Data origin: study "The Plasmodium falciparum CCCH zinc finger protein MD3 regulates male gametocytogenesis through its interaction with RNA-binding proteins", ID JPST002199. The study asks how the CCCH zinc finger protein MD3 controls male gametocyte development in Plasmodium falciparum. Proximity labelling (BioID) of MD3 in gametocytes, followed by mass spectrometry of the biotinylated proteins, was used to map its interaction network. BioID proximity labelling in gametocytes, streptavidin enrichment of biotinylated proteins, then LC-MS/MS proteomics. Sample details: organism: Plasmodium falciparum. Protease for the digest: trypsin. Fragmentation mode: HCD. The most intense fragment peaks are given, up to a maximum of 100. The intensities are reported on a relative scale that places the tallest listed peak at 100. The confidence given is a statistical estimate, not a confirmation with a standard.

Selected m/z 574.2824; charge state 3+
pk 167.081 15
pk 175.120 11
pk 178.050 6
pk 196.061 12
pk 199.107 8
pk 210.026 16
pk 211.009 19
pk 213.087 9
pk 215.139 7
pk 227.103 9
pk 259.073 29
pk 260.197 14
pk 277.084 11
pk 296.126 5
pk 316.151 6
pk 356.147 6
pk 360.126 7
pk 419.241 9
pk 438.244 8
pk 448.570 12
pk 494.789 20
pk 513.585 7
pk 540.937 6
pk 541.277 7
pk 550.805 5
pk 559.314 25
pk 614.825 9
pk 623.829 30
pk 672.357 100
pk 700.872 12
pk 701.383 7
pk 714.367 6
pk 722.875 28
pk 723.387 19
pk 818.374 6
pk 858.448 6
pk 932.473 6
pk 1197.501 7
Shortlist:
  EM[Oxidation]TPEEIVNSRPFR (confidence 99%)
Mods: oxidation on M2
Elemental formula: C73H117N21O25S
Precursor error: +0.2 ppm
Bonds covered: 8 of 13
Observed mass: 1719.825 Da
Peak labels:
y11++: 672.357
y10++: 623.829
b2-H2O: 259.073
y12++: 722.875
y9++: 559.314
y8++: 494.789
y11+++: 448.570
b2: 277.084
y1: 175.120
y10-H2O++: 614.825
internal PE: 227.103
b2-CH4SO: 213.087
y3: 419.241
internal TP: 199.107
y7++: 438.244
b3-H2O: 360.126
y12-NH3++: 714.367
internal PEE: 356.147
y7-NH3: 858.448
y9-NH3++: 550.805